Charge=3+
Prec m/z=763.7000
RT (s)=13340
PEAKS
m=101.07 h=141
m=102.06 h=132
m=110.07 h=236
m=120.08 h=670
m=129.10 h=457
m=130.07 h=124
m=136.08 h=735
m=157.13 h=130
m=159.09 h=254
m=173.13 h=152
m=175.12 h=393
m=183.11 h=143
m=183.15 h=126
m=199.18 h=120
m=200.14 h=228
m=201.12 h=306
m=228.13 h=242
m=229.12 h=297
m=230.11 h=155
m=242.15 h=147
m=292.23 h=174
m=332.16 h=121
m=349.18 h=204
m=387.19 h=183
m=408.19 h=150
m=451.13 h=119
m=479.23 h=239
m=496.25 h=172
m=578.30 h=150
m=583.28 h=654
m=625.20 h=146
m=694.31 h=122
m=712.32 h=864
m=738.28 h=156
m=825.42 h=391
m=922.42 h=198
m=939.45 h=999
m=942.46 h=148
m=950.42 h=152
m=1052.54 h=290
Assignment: SSM[Oxidation]GMDISAIDLINIESFSSR (50%); else SSMGM[Oxidation]DISAIDLINIESFSSR (50%)
Positional isomers that this scan does not fully resolve.
Observed mass: 2288.078 Da
Marked peaks, assuming the first: {"102.06": "imm E", "120.08": "imm F", "173.13": "IS-28 internal", "175.12": "y1", "183.11": "IS-18 internal", "200.14": "IN-28 internal", "201.12": "IS internal", "228.13": "IN internal", "229.12": "DI internal", "332.16": "y3-17", "349.18": "y3", "387.19": "DISA internal", "451.13": "M[Oxidation]GMD internal", "479.23": "y4-17", "496.25": "y4", "583.28": "y5", "625.20": "b6", "694.31": "y6-18", "712.32": "y6", "738.28": "b7", "825.42": "y7", "922.42": "y8-17", "939.45": "y8", "1052.54": "y9"}

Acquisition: Source organism: Homo sapiens. Sample conditions: material: peripheral blood mononuclear cells; treatment: inflammatory stimulation; extract: nuclear proteins; method: Q Exactive LC-MS/MS. For digestion, trypsin was used. Ions fragmented via HCD.